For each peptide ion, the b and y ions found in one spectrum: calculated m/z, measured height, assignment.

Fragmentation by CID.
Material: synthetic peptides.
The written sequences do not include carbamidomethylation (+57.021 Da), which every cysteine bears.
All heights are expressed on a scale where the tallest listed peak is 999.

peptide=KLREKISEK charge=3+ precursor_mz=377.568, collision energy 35
<pre>
	(147.113, 147) <y1>
	(182.097, 4) <y3++>
	(238.639, 52) <y4++>
	(264.169, 23) <b4++>
	(276.155, 13) <y2>
	(302.687, 38) <y5++>
	(328.216, 81) <b5++>
	(363.187, 139) <y3>
	(367.208, 142) <y6++>
	(384.758, 16) <b6++>
	(398.287, 9) <b3>
	(428.274, 38) <b7++>
	(476.271, 90) <y4>
	(492.795, 771) <b8++>
	(501.801, 999) <y8++>
	(527.330, 47) <b4>
	(604.366, 20) <y5>
	(655.425, 9) <b5>
	(733.409, 2) <y6>
	(768.509, 5) <b6>
</pre>

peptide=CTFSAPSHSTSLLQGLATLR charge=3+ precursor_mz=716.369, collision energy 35
<pre>
	(262.086, 47) <b2>
	(287.190, 6) <y5++>
	(288.203, 64) <y2>
	(315.700, 4) <y6++>
	(379.730, 30) <y7++>
	(389.251, 238) <y3>
	(409.154, 48) <b3>
	(436.272, 58) <y8++>
	(444.687, 9) <b8++>
	(460.288, 376) <y4>
	(488.203, 40) <b9++>
	(492.814, 17) <y9++>
	(496.186, 34) <b4>
	(567.223, 63) <b5>
	(573.372, 220) <y5>
	(582.243, 36) <b11++>
	(630.370, 999) <y12++>
	(630.393, 999) <y6>
	(638.785, 280) <b12++>
	(664.276, 14) <b6>
	(695.327, 707) <b13++>
	(698.899, 174) <y13++>
	(742.415, 30) <y14++>
	(751.308, 6) <b7>
	(758.452, 717) <y7>
	(759.356, 881) <b14++>
	(787.867, 341) <b15++>
	(790.941, 437) <y15++>
	(826.460, 267) <y16++>
	(844.409, 447) <b16++>
	(869.976, 364) <y17++>
	(871.536, 405) <y8>
	(879.928, 477) <b17++>
	(888.367, 28) <b8>
	(930.451, 157) <b18++>
	(943.510, 675) <y18++>
	(975.399, 7) <b9>
	(984.620, 56) <y9>
	(986.993, 144) <b19++>
	(994.034, 45) <y19++>
	(1071.652, 35) <y10>
	(1076.447, 24) <b10>
	(1163.479, 40) <b11>
	(1172.700, 21) <y11>
	(1259.732, 25) <y12>
	(1276.563, 75) <b12>
	(1389.647, 55) <b13>
	(1483.823, 2) <y14>
	(1517.705, 3) <b14>
	(1574.727, 2) <b15>
</pre>

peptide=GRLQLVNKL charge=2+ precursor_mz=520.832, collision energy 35
<pre>
	(214.130, 37) <b2>
	(228.140, 13) <b4++>
	(237.158, 3) <y4++>
	(260.197, 143) <y2>
	(284.682, 11) <b5++>
	(327.214, 31) <b3>
	(334.216, 32) <b6++>
	(374.240, 159) <y3>
	(391.238, 17) <b7++>
	(414.271, 6) <y7++>
	(455.272, 376) <b4>
	(455.285, 376) <b8++>
	(473.308, 64) <y4>
	(492.322, 43) <y8++>
	(568.357, 296) <b5>
	(586.392, 39) <y5>
	(667.425, 999) <b6>
	(714.451, 8) <y6>
	(781.468, 666) <b7>
	(827.535, 34) <y7>
	(909.563, 87) <b8>
</pre>

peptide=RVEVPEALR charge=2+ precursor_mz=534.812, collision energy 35
<pre>
	(175.119, 255) <y1>
	(242.648, 3) <b4++>
	(256.177, 39) <b2>
	(288.203, 11) <y2>
	(291.174, 4) <b5++>
	(293.171, 4) <y5++>
	(355.695, 11) <b6++>
	(359.240, 811) <y3>
	(385.219, 370) <b3>
	(391.214, 36) <b7++>
	(407.227, 2) <y7++>
	(447.756, 13) <b8++>
	(484.288, 252) <b4>
	(488.283, 11) <y4>
	(581.341, 26) <b5>
	(585.336, 221) <y5>
	(684.404, 481) <y6>
	(710.383, 999) <b6>
	(781.420, 417) <b7>
	(813.446, 197) <y7>
	(894.504, 457) <b8>
	(912.515, 366) <y8>
</pre>

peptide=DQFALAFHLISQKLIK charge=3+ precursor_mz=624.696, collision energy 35
<pre>
	(187.144, 2) <y3++>
	(244.093, 80) <b2>
	(251.192, 2) <y4++>
	(260.197, 4) <y2>
	(315.221, 3) <y5++>
	(358.737, 3) <y6++>
	(373.281, 8) <y3>
	(391.161, 39) <b3>
	(415.279, 3) <y7++>
	(462.198, 27) <b4>
	(465.727, 5) <b8++>
	(501.376, 5) <y4>
	(522.269, 8) <b9++>
	(540.350, 22) <y9++>
	(575.282, 13) <b5>
	(578.811, 15) <b10++>
	(613.885, 82) <y10++>
	(629.434, 4) <y5>
	(646.320, 9) <b6>
	(649.403, 88) <y11++>
	(705.945, 160) <y12++>
	(716.466, 20) <y6>
	(741.464, 322) <y13++>
	(750.404, 6) <b13++>
	(793.388, 10) <b7>
	(806.946, 18) <b14++>
	(814.998, 999) <y14++>
	(829.551, 7) <y7>
	(863.488, 18) <b15++>
	(930.447, 2) <b8>
	(942.635, 2) <y8>
	(1043.531, 5) <b9>
	(1079.693, 2) <y9>
	(1156.615, 1) <b10>
	(1226.762, 1) <y10>
	(1371.706, 1) <b12>
	(1612.885, 1) <b14>
</pre>

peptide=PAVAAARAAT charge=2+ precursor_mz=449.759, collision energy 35
<pre>
	(169.097, 386) <b2>
	(191.103, 13) <y2>
	(245.143, 1) <y5++>
	(262.140, 3) <y3>
	(268.166, 360) <b3>
	(316.180, 4) <y7++>
	(319.193, 51) <b7++>
	(339.203, 265) <b4>
	(354.711, 208) <b8++>
	(365.714, 36) <y8++>
	(390.230, 999) <b9++>
	(401.233, 28) <y9++>
	(410.240, 228) <b5>
	(418.241, 228) <y4>
	(481.277, 46) <b6>
	(489.278, 339) <y5>
	(560.315, 535) <y6>
	(631.352, 819) <y7>
	(637.378, 69) <b7>
	(708.415, 66) <b8>
	(730.421, 704) <y8>
	(779.452, 183) <b9>
	(801.458, 103) <y9>
</pre>

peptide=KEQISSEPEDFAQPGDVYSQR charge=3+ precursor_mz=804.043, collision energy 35
<pre>
	(250.147, 1) <b4++>
	(258.145, 3) <b2>
	(277.140, 1) <y4++>
	(303.178, 6) <y2>
	(337.179, 1) <b6++>
	(384.188, 1) <y6++>
	(386.203, 10) <b3>
	(390.210, 53) <y3>
	(412.698, 6) <y7++>
	(450.227, 1) <b8++>
	(461.225, 432) <y8++>
	(499.287, 40) <b4>
	(525.254, 48) <y9++>
	(553.273, 124) <y4>
	(560.773, 37) <y10++>
	(572.262, 19) <b10++>
	(586.320, 22) <b5>
	(634.307, 12) <y11++>
	(645.796, 70) <b11++>
	(652.341, 71) <y5>
	(673.352, 50) <b6>
	(681.315, 190) <b12++>
	(745.344, 766) <b13++>
	(756.342, 2) <y13++>
	(767.368, 61) <y6>
	(793.870, 22) <b14++>
	(822.381, 17) <b15++>
	(824.390, 66) <y7>
	(869.389, 26) <y15++>
	(879.894, 32) <b16++>
	(899.447, 3) <b8>
	(912.905, 13) <y16++>
	(921.442, 999) <y8>
	(929.429, 107) <b17++>
	(956.421, 37) <y17++>
	(1010.960, 115) <b18++>
	(1012.963, 1) <y18++>
	(1028.490, 18) <b9>
	(1049.501, 131) <y9>
	(1054.476, 21) <b19++>
	(1076.993, 4) <y19++>
	(1118.506, 17) <b20++>
	(1120.538, 23) <y10>
	(1141.514, 5) <y20++>
	(1143.516, 44) <b10>
	(1267.607, 8) <y11>
	(1290.585, 37) <b11>
	(1361.622, 76) <b12>
	(1382.634, 3) <y12>
	(1489.681, 159) <b13>
	(1643.755, 1) <b15>
</pre>

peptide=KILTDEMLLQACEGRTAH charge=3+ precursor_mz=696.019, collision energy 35
<pre>
	(227.114, 12) <y2>
	(242.186, 19) <b2>
	(271.146, 9) <y5++>
	(286.176, 2) <b5++>
	(328.162, 20) <y3>
	(335.667, 5) <y6++>
	(355.270, 23) <b3>
	(415.682, 38) <y7++>
	(451.201, 42) <y8++>
	(456.318, 12) <b4>
	(472.760, 13) <b8++>
	(484.263, 23) <y4>
	(515.230, 25) <y9++>
	(529.302, 16) <b9++>
	(541.284, 97) <y5>
	(571.345, 70) <b5>
	(571.772, 70) <y10++>
	(593.331, 16) <b10++>
	(628.314, 47) <y11++>
	(628.850, 47) <b11++>
	(670.327, 85) <y6>
	(700.388, 9) <b6>
	(708.865, 4) <b12++>
	(758.356, 111) <y13++>
	(773.386, 8) <b13++>
	(801.897, 4) <b14++>
	(815.869, 161) <y14++>
	(830.357, 190) <y7>
	(831.428, 135) <b7>
	(866.393, 300) <y15++>
	(879.948, 46) <b15++>
	(901.394, 205) <y8>
	(922.935, 999) <y16++>
	(930.471, 46) <b16++>
	(944.512, 161) <b8>
	(965.990, 468) <b17++>
	(979.477, 704) <y17++>
	(1029.453, 92) <y9>
	(1057.596, 77) <b9>
	(1142.537, 33) <y10>
	(1185.655, 23) <b10>
	(1255.621, 15) <y11>
	(1256.692, 18) <b11>
	(1386.662, 2) <y12>
	(1416.723, 1) <b12>
	(1515.704, 1) <y13>
	(1545.765, 3) <b13>
	(1602.787, 1) <b14>
	(1630.731, 2) <y14>
	(1731.779, 3) <y15>
</pre>

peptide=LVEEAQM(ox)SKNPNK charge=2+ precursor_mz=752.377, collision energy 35
<pre>
	(213.160, 19) <b2>
	(261.156, 93) <y2>
	(342.202, 113) <b3>
	(344.193, 7) <y6++>
	(358.208, 729) <y3>
	(417.711, 29) <y7++>
	(471.245, 179) <b4>
	(472.251, 594) <y4>
	(481.740, 20) <y8++>
	(517.258, 151) <y9++>
	(542.282, 108) <b5>
	(573.777, 30) <b10++>
	(581.780, 514) <y10++>
	(600.346, 180) <y5>
	(622.303, 34) <b11++>
	(646.301, 867) <y11++>
	(670.341, 130) <b6>
	(679.324, 90) <b12++>
	(687.378, 346) <y6>
	(695.835, 377) <y12++>
	(817.376, 210) <b7>
	(834.414, 262) <y7>
	(904.408, 257) <b8>
	(962.472, 145) <y8>
	(1032.503, 538) <b9>
	(1033.510, 437) <y9>
	(1146.546, 999) <b10>
	(1162.552, 91) <y10>
	(1291.595, 231) <y11>
	(1357.642, 170) <b12>
</pre>

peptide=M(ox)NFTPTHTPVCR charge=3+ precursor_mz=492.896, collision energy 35
<pre>
	(168.078, 2) <y2++>
	(175.119, 33) <y1>
	(262.086, 62) <b2>
	(266.139, 17) <y4++>
	(316.663, 18) <y5++>
	(335.150, 12) <y2>
	(385.192, 52) <y6++>
	(409.154, 138) <b3>
	(423.184, 52) <b7++>
	(434.218, 39) <y3>
	(435.716, 45) <y7++>
	(473.708, 114) <b8++>
	(484.243, 999) <y8++>
	(510.202, 29) <b4>
	(522.234, 8) <b9++>
	(531.271, 239) <y4>
	(534.766, 217) <y9++>
	(607.254, 26) <b5>
	(608.301, 210) <y10++>
	(632.318, 117) <y5>
	(651.784, 31) <b11++>
	(665.322, 96) <y11++>
	(708.302, 31) <b6>
	(769.377, 17) <y6>
	(845.361, 4) <b7>
	(870.425, 8) <y7>
	(946.409, 1) <b8>
	(967.478, 4) <y8>
	(1142.530, 1) <b10>
</pre>

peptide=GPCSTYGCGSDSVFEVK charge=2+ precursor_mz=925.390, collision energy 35
<pre>
	(315.112, 53) <b3>
	(375.224, 32) <y3>
	(402.144, 26) <b4>
	(484.240, 10) <y9++>
	(503.192, 40) <b5>
	(522.292, 228) <y4>
	(592.766, 3) <y11++>
	(621.361, 58) <y5>
	(666.255, 65) <b6>
	(674.298, 12) <y12++>
	(708.393, 187) <y6>
	(723.277, 44) <b7>
	(768.338, 5) <y14++>
	(823.420, 95) <y7>
	(848.353, 109) <y15++>
	(883.307, 71) <b8>
	(896.879, 82) <y16++>
	(910.452, 106) <y8>
	(940.329, 3) <b9>
	(967.473, 401) <y9>
	(1027.361, 18) <b10>
	(1127.504, 227) <y10>
	(1142.388, 124) <b11>
	(1184.525, 999) <y11>
	(1229.420, 23) <b12>
	(1328.488, 149) <b13>
	(1347.589, 546) <y12>
	(1448.636, 165) <y13>
	(1475.557, 82) <b14>
	(1535.668, 183) <y14>
	(1604.599, 139) <b15>
	(1695.699, 56) <y15>
	(1703.668, 121) <b16>
</pre>

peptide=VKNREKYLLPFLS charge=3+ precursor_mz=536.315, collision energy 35
<pre>
	(219.134, 19) <y2>
	(228.171, 1) <b2>
	(314.182, 3) <b5++>
	(342.214, 1) <b3>
	(366.202, 1) <y3>
	(378.230, 10) <b6++>
	(459.761, 6) <b7++>
	(498.315, 1) <b4>
	(516.303, 19) <b8++>
	(555.316, 1) <y9++>
	(572.846, 68) <b9++>
	(576.339, 5) <y5>
	(621.372, 17) <b10++>
	(627.357, 3) <b5>
	(633.366, 1) <y10++>
	(689.423, 1) <y6>
	(690.388, 7) <y11++>
	(694.906, 341) <b11++>
	(751.448, 999) <b12++>
	(754.435, 2) <y12++>
	(755.452, 2) <b6>
	(852.487, 1) <y7>
	(918.516, 1) <b7>
	(980.582, 1) <y8>
	(1031.600, 1) <b8>
	(1144.684, 1) <b9>
	(1241.736, 1) <b10>
</pre>